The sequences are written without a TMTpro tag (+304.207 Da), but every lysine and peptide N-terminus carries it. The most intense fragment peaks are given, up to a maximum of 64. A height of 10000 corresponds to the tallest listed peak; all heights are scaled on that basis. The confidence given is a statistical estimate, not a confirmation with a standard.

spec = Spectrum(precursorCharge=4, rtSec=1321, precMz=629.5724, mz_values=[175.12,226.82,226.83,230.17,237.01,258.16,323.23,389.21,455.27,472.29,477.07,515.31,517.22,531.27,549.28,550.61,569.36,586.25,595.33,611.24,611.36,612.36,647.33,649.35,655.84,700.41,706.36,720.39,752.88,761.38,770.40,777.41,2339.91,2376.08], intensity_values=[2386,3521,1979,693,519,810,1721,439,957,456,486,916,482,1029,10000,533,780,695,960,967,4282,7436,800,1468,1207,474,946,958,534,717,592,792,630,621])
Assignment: SAQ[Deamidated]GAGAQQTQGGGQRPDSRPR 85%; another sequence or form 15%
Mods: deamidation on Q3; Error: -0.1 ppm; Cleavages seen: 8 of 21; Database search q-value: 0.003; Protein match: ATP-dependent RNA helicase (rhlB, Q6MHS8); Protein positions: 463-484; Protein's organism: Bdellovibrio bacteriovorus; Residues the ladder does not order: S1-G4, A7-Q8, Q11-D18, S19-P21
Fragment ions: y1 at 175.12; y4(2+) at 258.16; y4 at 515.31; y12-17(2+) at 647.33; b4 at 649.35; y12(2+) at 655.84; y13(2+) at 706.36; b5 at 720.39; y14-18(2+) at 761.38; y14(2+) at 770.40; b6 at 777.41

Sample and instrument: Proteins were digested with trypsin. Acquired on Orbitrap Fusion Lumos.